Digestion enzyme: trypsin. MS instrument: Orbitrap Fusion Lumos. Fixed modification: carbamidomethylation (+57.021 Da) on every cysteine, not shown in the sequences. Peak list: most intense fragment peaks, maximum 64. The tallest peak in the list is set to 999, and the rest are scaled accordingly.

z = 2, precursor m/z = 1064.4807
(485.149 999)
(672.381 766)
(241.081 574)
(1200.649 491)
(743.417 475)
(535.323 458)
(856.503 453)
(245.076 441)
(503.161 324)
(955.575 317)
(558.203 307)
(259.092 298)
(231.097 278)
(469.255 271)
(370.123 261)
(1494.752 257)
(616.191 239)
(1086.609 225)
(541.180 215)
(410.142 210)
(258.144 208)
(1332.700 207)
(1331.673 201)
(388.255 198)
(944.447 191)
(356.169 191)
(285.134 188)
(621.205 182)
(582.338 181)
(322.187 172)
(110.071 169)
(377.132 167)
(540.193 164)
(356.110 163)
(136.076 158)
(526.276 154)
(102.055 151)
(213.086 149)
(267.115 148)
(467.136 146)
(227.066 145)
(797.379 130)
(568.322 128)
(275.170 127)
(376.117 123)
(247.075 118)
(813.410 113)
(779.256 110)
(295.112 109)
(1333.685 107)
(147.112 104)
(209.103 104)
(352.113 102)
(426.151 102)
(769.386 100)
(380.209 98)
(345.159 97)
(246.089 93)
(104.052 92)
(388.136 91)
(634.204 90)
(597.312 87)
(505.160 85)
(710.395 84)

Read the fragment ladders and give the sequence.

The neutral mass is 2126.947 Da for the 2+ precursor at m/z 1064.4807.

y ladder as read from the C-terminus, with water plus a proton (19.018) as the base:
y1 147.112: +128.094 = K
y2 275.170: +128.058 = Q
y3 388.255: +113.085 = L/I
y4 535.323: +147.068 = F
y5 672.381: +137.058 = H
y6 743.417: +71.036 = A
y7 856.503: +113.086 = L/I
y8 955.575: +99.072 = V
y9 1086.609: +131.034 = M
y10 1200.649: +114.040 = N
y12 1494.752: +294.103 = possibly F + M(+15.99), or M + Y
Remainder from the last y ion to MH+: 633.20 = residues not identified by this step

b ions, from the N-terminus, starting at a proton (1.007):
b2 259.092: +258.085 = maybe E + E
b3 388.136: +129.044 = E
b4 503.161: +115.025 = D
b5 634.204: +131.043 = M

These steps get as far as <gap 258.085>EDM<gap 294.103>NMVLAHFLQK, leaving the gaps open. Each L may be isoleucine.

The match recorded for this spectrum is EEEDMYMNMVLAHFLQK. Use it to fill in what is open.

258.085 = EE (calculated 258.085)
294.103 = YM (calculated 294.104)
Peptide mass: 2126.948 Da (calculated).

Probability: 0.99
Peaks accounted for: [(147.112, "y1"), (275.170, "y2"), (388.255, "y3"), (535.323, "y4"), (672.381, "y5"), (743.417, "y6"), (856.503, "y7"), (955.575, "y8"), (1086.609, "y9"), (1200.649, "y10"), (1494.752, "y12"), (259.092, "b2"), (388.136, "b3"), (503.161, "b4"), (634.204, "b5"), (258.144, "y2-NH3"), (241.081, "b2-H2O"), (370.123, "b3-H2O"), (485.149, "b4-H2O"), (616.191, "b5-H2O"), (779.256, "b6-H2O"), (102.055, "a1"), (231.097, "a2"), (209.103, "internal AH"), (227.066, "internal ED-H2O"), (245.076, "internal ED"), (246.089, "internal MN"), (247.075, "internal DM"), (267.115, "internal MY-CO"), (285.134, "internal HF"), (295.112, "internal MY"), (322.187, "internal LAH"), (345.159, "internal NMV"), (356.169, "internal AHF"), (376.117, "internal EDM"), (377.132, "internal MNM"), (426.151, "internal MYM"), (469.255, "internal LAHF"), (505.160, "internal EEDM"), (526.276, "internal HFLQ"), (540.193, "internal MYMN"), (541.180, "internal DMYM"), (104.052, "imm. M"), (110.071, "imm. H"), (136.076, "imm. Y")]